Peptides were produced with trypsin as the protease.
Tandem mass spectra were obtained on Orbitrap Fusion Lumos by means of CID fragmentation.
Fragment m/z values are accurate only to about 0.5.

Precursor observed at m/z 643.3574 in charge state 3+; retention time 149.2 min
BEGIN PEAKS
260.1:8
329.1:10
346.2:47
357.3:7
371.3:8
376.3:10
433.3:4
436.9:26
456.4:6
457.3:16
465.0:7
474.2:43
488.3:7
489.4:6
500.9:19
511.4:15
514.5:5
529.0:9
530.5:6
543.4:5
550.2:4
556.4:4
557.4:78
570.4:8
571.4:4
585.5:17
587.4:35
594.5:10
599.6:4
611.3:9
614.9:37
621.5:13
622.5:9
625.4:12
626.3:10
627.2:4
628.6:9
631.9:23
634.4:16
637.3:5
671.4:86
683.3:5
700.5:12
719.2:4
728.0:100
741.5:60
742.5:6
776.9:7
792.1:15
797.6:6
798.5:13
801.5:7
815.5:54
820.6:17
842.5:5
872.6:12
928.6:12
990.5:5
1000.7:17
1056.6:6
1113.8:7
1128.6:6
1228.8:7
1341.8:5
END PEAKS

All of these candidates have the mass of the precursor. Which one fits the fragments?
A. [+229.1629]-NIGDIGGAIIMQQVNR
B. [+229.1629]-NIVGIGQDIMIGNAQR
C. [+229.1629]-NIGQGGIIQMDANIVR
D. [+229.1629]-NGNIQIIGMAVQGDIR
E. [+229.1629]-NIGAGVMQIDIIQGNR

[+229.1629]-NIGAGVMQIDIIQGNR, option E. Ion types: b and y; matched: 4 for A, 3 for B, 6 for C, 3 for D and 19 for E.

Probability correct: 99%
Peak identities: 329.1 y3-NH3, 346.2 y3, 371.3 b6++, 436.9 b7++, 457.3 b2, 465.0 y8++, 474.2 y4, 500.9 b8++, 514.5 b3, 529.0 y9++, 557.4 b9++, 570.4 y5-NH3, 571.4 y5-NH3 iso1, 585.5 b4 or y10-H2O++, 587.4 y5, 594.5 y10++, 614.9 b10++, 625.4 b5-NH3, 671.4 b11++, 700.5 y6, 719.2 b12-H2O++, 728.0 b12++, 741.5 b6, 742.5 b6 iso1, 792.1 b13++, 797.6 y7-H2O, 798.5 y7-NH3, 815.5 y7, 820.6 b14++, 872.6 b7, 928.6 y8, 1000.7 b8, 1056.6 y9, 1113.8 b9, 1228.8 b10, 1341.8 b11